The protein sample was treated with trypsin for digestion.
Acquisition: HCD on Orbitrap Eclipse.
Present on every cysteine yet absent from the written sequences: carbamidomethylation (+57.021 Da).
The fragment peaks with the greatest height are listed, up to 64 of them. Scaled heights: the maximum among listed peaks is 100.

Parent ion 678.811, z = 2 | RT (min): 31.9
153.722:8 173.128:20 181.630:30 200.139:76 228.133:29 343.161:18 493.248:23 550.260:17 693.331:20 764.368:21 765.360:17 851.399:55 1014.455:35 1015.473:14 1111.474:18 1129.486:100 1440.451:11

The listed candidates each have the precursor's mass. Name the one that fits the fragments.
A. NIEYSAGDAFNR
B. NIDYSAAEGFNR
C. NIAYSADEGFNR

B

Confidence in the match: high
Annotation:
1129.486,y10
200.139,a2
851.399,y8
1014.455,y9
228.133,b2
493.248,y4
764.368,y7
693.331,y6
343.161,b3
1111.474,y10-H2O